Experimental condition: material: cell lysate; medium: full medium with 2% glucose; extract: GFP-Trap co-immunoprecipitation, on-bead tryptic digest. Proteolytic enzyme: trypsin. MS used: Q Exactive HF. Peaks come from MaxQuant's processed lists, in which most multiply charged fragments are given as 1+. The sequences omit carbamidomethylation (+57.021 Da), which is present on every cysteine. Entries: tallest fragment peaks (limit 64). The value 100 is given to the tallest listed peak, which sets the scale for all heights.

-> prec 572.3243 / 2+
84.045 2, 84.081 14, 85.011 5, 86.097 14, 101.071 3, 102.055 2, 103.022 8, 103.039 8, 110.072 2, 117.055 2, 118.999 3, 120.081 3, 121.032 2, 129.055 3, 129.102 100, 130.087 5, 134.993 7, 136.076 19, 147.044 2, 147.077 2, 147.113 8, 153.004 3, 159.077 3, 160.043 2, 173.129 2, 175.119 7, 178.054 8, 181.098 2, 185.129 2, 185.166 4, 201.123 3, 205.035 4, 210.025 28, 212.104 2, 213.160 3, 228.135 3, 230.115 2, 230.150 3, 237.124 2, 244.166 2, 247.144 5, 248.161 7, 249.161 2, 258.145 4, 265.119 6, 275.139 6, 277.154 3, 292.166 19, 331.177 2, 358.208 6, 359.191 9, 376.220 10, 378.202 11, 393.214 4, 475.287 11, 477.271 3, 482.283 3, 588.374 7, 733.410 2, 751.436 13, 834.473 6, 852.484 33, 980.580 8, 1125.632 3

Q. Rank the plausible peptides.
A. {"YKTYLVQTK": "99%"}

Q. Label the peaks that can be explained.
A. Imm-Q-NH3 = 84.045, Imm-K-NH3 = 84.081, Imm-L/I = 86.097, Imm-Q = 101.071, y1-H2O = 129.102, y1-NH3 = 130.087, Imm-Y = 136.076, y1 = 147.113, int. LV-CO = 185.166, int. QT-H2O = 212.104, int. LV = 213.160, int. VQ = 228.135, int. QT = 230.115, y2-H2O = 230.150, int. TY-CO = 237.124, y2 = 248.161, int. YL-CO = 249.161, int. TY = 265.119, b2-NH3 = 275.139, int. YL = 277.154, b2 = 292.166, y3-H2O = 358.208, y3-NH3 = 359.191, y3 = 376.220, int. TYL = 378.202, b3 = 393.214, y4 = 475.287, int. TYLV = 477.271, y8-NH3++ = 482.283, y5 = 588.374, y6 = 751.436, y7-H2O = 834.473, y7 = 852.484, y8 = 980.580

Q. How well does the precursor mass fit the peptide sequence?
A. That is an error of +0.4 ppm, since the calculated m/z is 572.3241.